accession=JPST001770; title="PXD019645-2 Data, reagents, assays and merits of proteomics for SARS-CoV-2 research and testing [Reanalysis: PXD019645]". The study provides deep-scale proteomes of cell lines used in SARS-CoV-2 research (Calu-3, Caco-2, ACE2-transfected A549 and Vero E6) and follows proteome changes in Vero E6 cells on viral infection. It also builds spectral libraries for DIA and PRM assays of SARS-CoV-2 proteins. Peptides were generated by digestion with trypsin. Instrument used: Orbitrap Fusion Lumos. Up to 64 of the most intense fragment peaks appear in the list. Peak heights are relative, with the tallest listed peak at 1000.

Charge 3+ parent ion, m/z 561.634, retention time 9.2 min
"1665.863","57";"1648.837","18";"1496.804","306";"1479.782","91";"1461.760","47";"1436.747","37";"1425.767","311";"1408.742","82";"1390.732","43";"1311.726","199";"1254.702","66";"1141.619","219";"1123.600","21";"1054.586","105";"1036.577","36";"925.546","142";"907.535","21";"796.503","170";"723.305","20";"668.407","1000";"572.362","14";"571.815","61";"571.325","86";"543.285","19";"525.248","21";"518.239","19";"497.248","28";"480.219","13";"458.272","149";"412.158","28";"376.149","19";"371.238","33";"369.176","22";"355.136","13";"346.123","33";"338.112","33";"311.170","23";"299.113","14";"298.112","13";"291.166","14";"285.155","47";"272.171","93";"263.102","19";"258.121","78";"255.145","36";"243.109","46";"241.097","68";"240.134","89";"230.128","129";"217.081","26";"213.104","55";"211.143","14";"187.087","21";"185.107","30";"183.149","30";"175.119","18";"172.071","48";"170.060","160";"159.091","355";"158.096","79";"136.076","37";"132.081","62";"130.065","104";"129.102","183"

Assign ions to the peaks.
imm. W = 159.091, int NG = 172.071, y1 = 175.119, int PL-CO = 183.149, int PL = 211.143, int SE = 217.081, a2 = 230.128, int ANG = 243.109, y2-NH3 = 255.145, b2 = 258.121, y2 = 272.171, int NGL = 285.155, int SEE = 346.123, b3-NH3 = 355.136, y3 = 371.238, b4-NH3 = 412.158, y4 = 458.272, b5-NH3 = 525.248, y6 = 668.407, y7 = 796.503, y8-H2O = 907.535, y8 = 925.546, y9-H2O = 1036.577, y9 = 1054.586, y10-H2O = 1123.600, y10 = 1141.619, y11 = 1254.702, y12 = 1311.726, y13-NH3 = 1408.742, y13 = 1425.767, y14-NH3 = 1479.782, y14 = 1496.804

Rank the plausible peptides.
WANGLSEEKPLSVPR
How sure: very strong

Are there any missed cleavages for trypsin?
Zero missed sites.

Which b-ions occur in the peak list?
b2.

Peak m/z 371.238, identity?
The peak at m/z 371.238 belongs to y3, i.e. the last 3 residues (VPR), charge 1+.

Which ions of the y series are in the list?
y1, y2, y3, y4, y6, y7, y8, y9, y10, y11, y12, y13 and y14.